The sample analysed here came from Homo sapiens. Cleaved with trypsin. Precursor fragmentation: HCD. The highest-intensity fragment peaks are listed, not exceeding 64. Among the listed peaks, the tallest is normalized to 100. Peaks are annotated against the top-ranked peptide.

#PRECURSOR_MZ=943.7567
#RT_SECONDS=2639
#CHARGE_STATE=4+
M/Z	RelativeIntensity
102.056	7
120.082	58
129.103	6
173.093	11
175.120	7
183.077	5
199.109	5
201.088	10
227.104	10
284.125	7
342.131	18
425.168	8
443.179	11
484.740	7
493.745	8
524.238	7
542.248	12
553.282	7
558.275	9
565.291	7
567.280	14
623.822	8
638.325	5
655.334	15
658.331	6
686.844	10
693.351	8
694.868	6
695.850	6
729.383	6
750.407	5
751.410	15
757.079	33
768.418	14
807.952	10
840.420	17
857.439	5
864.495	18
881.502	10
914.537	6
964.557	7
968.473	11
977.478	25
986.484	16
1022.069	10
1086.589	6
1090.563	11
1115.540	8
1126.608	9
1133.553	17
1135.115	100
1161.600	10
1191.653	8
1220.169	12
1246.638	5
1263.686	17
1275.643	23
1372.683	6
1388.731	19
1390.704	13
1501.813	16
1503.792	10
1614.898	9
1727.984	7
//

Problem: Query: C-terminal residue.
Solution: The residue is arginine (R).

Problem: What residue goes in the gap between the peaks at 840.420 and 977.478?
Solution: The two peaks differ by 137.058; this matches histidine (H), residue mass 137.059.

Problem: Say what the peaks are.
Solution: 102.056 -> a1, 120.082 -> Imm-F, 173.093 -> a2, 175.120 -> y1, 183.077 -> b2-H2O, 199.109 -> internal PE-CO, 201.088 -> b2, 227.104 -> internal PE, 284.125 -> b3-H2O, 342.131 -> internal PED, 443.179 -> internal PEDT, 484.740 -> b9-H2O^2+, 493.745 -> b9^2+, 542.248 -> internal PEDTV, 558.275 -> b10-H2O^2+, 565.291 -> y4, 567.280 -> b10^2+, 623.822 -> b11^2+, 638.325 -> y10^2+, 655.334 -> internal PEDTVL, 658.331 -> b12-H2O^2+, 686.844 -> b13-H2O^2+, 693.351 -> y5, 694.868 -> y11^2+, 695.850 -> b13^2+, 729.383 -> b7, 751.410 -> y12^2+, 757.079 -> y19^3+, 807.952 -> y13^2+, 840.420 -> y6, 857.439 -> b8, 864.495 -> y14^2+, 964.557 -> y16^2+, 968.473 -> b9-H2O, 977.478 -> y7, 986.484 -> b9, 1022.069 -> y17^2+, 1086.589 -> y18^2+, 1090.563 -> y8, 1115.540 -> b10-H2O, 1126.608 -> y19-NH3^2+, 1133.553 -> b10, 1135.115 -> y19^2+, 1161.600 -> y9, 1191.653 -> y20^2+, 1220.169 -> y21^2+, 1246.638 -> b11, 1263.686 -> y22^2+, 1275.643 -> y10, 1372.683 -> b13-H2O, 1388.731 -> y11, 1390.704 -> b13, 1501.813 -> y12, 1614.898 -> y13, 1727.984 -> y14

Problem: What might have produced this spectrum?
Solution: EATEGKIQEFLSGLPEDTVLLLLNAIHFQGFWR
Match confidence: 99%
Runners-up: -

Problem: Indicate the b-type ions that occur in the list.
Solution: b2, b7, b8, b9, b10, b11 and b13.

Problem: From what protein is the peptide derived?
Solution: Alpha-2-antiplasmin (SERPINF2, P08697), residues 210 to 242.

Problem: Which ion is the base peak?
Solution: m/z 1135.115 represents y19^2+, namely the last 19 residues (PEDTVLLLLNAIHFQGFWR), charge 2+.